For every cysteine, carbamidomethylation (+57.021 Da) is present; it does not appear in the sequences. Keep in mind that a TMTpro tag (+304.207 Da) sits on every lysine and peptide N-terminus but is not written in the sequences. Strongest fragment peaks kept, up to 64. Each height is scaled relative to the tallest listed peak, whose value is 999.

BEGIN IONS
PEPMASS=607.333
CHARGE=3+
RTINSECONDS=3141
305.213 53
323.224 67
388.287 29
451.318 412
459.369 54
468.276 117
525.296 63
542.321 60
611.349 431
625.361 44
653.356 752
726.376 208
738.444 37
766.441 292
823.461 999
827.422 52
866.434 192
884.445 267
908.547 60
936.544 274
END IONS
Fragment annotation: 451.318 = y1; 611.349 = y2; 726.376 = y3; 827.422 = y4; 884.445 = y5; 468.276 = b1; 525.296 = b2; 653.356 = b3; 766.441 = b4; 823.461 = b5; 936.544 = b6; 866.434 = y5-18; 625.361 = a3; 738.444 = a4; 908.547 = a6; 305.213 = tag ion
Proposed peptide: YGQLGLGTDCK (99%)
PTMs: only the fixed ones
Molecular formula: C67[13C]14H132N16[15N]4O24S
Share of listed intensity explained: 95%
Bonds covered: 10 of 10
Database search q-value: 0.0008
Source protein: Probable E3 ubiquitin-protein ligase HERC4 (HERC4, Q5GLZ8)
Organism: Homo sapiens

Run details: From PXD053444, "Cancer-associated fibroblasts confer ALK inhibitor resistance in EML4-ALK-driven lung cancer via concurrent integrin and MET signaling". The sample originates from Homo sapiens. The study asks how cancer-associated fibroblasts make EML4-ALK-driven non-small cell lung cancer cells resistant to ALK kinase inhibitors. Cell-type-specific labelling with amino acid precursors (CTAP) was combined with TMTpro 16-plex expression proteomics to compare cancer cells in monoculture and in coculture with fibroblasts, treated with vehicle (DMSO) or an ALK inhibitor, with 4 replicates each. All runs here are high-pH fractions of one multiplexed pool. Sample details: run type: fraction series; extract: whole proteome (no phospho-enrichment); tmt channels: vehicle (DMSO) or ALK inhibitor (AL1), monoculture or coculture with fibroblasts, 4 replicates each; fraction: 18. The sample was digested using trypsin. What were the spectra measured on? Q Exactive.